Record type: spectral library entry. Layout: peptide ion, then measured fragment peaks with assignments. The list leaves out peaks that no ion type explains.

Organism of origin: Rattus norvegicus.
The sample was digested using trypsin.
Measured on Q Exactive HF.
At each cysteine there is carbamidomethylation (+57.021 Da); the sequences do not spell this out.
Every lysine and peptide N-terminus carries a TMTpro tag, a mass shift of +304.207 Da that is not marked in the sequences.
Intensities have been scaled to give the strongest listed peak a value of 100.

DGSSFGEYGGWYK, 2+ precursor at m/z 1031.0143
136.08	9	immonium Y
159.09	11	immonium W
305.21	30	cleaved tag
420.24	75	b1+
451.32	100	y1+
477.26	12	b2+
536.30	10	a3+
564.30	29	b3+
614.38	83	y2+
623.33	11	a4+
633.32	13	b4-H2O+
651.33	37	b4+
770.40	23	a5+
780.39	13	b5-H2O+
798.40	36	b5+
800.46	36	y3+
855.42	31	b6+
857.48	43	y4+
914.51	77	y5+
956.46	23	a7+
984.46	100	b7+
1077.57	73	y6+
1119.53	19	a8+
1147.52	53	b8+
1204.54	38	b9+
1206.61	16	y7+
1261.57	62	b10+
1263.64	49	y8+
1410.71	21	y9+
1419.65	46	a11+
1447.65	49	b11+
1497.74	18	y10+
1582.72	11	a12+
1610.71	34	b12+
1641.79	45	y12+
Confidence: near certain

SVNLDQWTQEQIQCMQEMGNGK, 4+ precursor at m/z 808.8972
159.09	53	immonium W
229.12	4	int(LD)
230.11	12	int(TQ)
240.10	6	int(QE-H2O)
242.15	6	int(QI)
244.09	6	int(DQ)
258.11	18	int(QE)
260.11	7	int(MQ)
289.10	5	int(QC)
292.08	4	int(CM)
305.21	7	cleaved tag
359.16	6	int(TQE)
368.16	4	int(QEQ-H2O)
386.17	6	int(QEQ)
389.15	5	int(MQE)
392.25	10	b1+
420.14	11	int(QCM)
451.32	18	y1+
487.22	5	int(TQEQ)
491.32	15	b2+
508.34	46	y2+
549.18	6	int(CMQE)
605.36	55	b3+
622.39	23	y3+
662.38	20	y4-NH3+
679.41	65	y4+
690.45	4	a4+
718.44	36	b4+
793.42	10	y5-NH3+
833.47	70	b5+
921.48	4	y6-H2O+
922.46	7	y6-NH3+
933.53	8	a6+
939.49	19	y6+
961.53	100	b6+
1050.52	7	y7-NH3+
1067.55	9	y7+
1119.61	15	a7+
1130.59	5	b7-NH3+
1147.61	40	b7+
1198.59	7	y8+
1230.64	13	b8-H2O+
1248.66	23	b8+
1376.71	6	b9+
1468.67	4	y10-H2O+
1487.75	9	b10-H2O+
1505.76	17	b10+
1633.82	6	b11+
1728.89	8	b12-H2O+
1746.90	8	b12+
Confidence: near certain